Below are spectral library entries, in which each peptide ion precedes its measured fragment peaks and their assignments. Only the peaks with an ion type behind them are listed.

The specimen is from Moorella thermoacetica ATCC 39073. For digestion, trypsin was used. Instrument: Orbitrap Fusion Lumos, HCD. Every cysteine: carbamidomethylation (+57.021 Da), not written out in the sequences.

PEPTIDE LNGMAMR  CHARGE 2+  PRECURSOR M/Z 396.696
158.093 8 "y_1-NH3" / 175.119 44 "y_1" /
211.108 14 "b_2-NH3" / 228.134 9 "b_2" /
260.107 7 "internal GMA" / 289.133 11 "y_2-NH3" /
306.160 9 "y_2" / 360.170 8 "y_3-NH3" /
377.197 41 "y_3" / 508.240 12 "y_4" /
565.265 100 "y_5" / 662.275 45 "y_6-NH3" /
679.296 73 "y_6"
Match confidence: 99%

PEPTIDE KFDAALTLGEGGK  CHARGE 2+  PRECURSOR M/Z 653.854
120.081 19 "Imm-F" / 129.103 100 "y_1-H2O" /
130.087 8 "y_1-NH3" / 147.113 14 "y_1" /
204.135 9 "y_2" / 261.155 30 "y_3" /
276.172 13 "b_2" / 390.200 12 "y_4" /
391.196 17 "b_3" / 447.220 39 "y_5" /
560.303 24 "y_6" / 645.336 21 "precursor-NH3++" /
661.353 45 "y_7" / 774.440 32 "y_8" /
845.473 36 "y_9" / 916.514 40 "y_10" /
1031.538 80 "y_11" / 1178.605 66 "y_12"
Match confidence: 99%

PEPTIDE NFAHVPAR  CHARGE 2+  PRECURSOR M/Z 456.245
110.072 53 "Imm-H" / 120.081 30 "Imm-F" /
141.103 12 "internal PA-CO" / 158.093 22 "y_1-NH3" /
169.097 30 "internal PA" / 175.119 79 "y_1" /
197.128 16 "internal VP" / 209.104 26 "internal AH" /
209.139 14 "internal HV-CO" / 234.124 70 "a_2" /
237.135 18 "internal HV" / 262.119 24 "b_2" /
290.172 37 "y_5++" / 308.171 18 "internal AHV" /
325.691 18 "y_6++" / 326.183 28 "y_3-NH3" /
333.156 14 "b_3" / 343.209 100 "y_3" /
442.278 67 "y_4" / 579.338 73 "y_5" /
650.374 63 "y_6"
Match confidence: 99%